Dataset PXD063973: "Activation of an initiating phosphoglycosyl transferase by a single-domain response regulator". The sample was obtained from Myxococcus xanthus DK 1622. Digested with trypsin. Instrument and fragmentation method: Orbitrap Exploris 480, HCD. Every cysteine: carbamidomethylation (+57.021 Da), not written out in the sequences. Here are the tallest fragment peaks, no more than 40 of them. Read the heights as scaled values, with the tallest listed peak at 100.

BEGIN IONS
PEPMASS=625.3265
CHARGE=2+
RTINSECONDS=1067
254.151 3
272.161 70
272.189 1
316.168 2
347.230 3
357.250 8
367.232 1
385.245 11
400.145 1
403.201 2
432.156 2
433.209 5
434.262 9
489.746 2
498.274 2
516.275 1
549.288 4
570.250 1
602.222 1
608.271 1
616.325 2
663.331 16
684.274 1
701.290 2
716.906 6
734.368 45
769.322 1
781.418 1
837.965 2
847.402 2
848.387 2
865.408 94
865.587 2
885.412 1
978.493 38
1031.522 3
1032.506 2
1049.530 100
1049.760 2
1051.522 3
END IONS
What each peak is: 254.15 -> b3-H2O; 272.16 -> b3; 316.17 -> internal AIM; 347.23 -> y3; 357.25 -> a4; 367.23 -> b4-H2O; 385.25 -> b4; 432.16 -> internal MAND; 433.21 -> y8²⁺; 434.26 -> y4; 489.75 -> y9²⁺; 498.27 -> b5-H2O; 549.29 -> y5; 616.33 -> precursor-H2O²⁺; 663.33 -> y6; 734.37 -> y7; 847.40 -> y8-H2O; 848.39 -> y8-NH3; 865.41 -> y8; 885.41 -> b9-H2O; 978.49 -> y9; 1031.52 -> y10-H2O; 1032.51 -> y10-NH3; 1049.53 -> y10
Candidate peptides:
1) TVAIMANDSTVK - confident, 99%
Mods: none | Elemental formula: C52H92N14O19S | Share of listed intensity explained: 94% | Protein match: Carboxyl transferase domain protein (MXAN_3759, Q1D5Y2) | Residues: 81-92 | Species: Myxococcus xanthus | Neutral mass: 1248.638 Da | Order not fixed by the main ion series: T1-V2, T10-K12